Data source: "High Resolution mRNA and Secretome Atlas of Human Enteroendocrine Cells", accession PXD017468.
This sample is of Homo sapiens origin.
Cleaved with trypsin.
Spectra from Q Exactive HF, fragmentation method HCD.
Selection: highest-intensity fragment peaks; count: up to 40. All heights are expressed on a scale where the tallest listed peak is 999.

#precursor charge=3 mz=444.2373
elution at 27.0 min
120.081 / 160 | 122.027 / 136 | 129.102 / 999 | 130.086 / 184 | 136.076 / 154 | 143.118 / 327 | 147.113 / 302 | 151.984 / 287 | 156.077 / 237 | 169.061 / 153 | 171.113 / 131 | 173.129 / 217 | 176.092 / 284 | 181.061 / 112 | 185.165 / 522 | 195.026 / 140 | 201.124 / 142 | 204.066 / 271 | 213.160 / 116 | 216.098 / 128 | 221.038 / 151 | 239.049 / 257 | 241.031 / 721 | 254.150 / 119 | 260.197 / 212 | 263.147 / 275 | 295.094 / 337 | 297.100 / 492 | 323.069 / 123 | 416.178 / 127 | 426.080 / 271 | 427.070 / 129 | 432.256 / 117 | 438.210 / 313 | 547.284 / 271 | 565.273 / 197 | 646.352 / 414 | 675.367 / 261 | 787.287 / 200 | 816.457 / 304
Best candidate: EGLSQGLVDREK
Confidence: 90%
PTMs: none | Chemical formula: C55H95N17O21 | Intensity explained: 27% | Cleavages seen: 5 of 11 | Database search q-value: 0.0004 | Protein: Chromogranin-A (CHGA, P10645) | Location: 204-215 | Protein's organism: Homo sapiens | Measured neutral mass: 1329.690 Da | Termini: one end was not made by the enzyme | Residues the ladder does not order: E1-Q5, G6-L7, R10-E11
Assigned peaks: 129.102 -> y1-H2O, 130.086 -> y1-NH3, 147.113 -> y1, 169.061 -> b2-H2O, 432.256 -> y3, 547.284 -> y4, 646.352 -> y5, 816.457 -> y7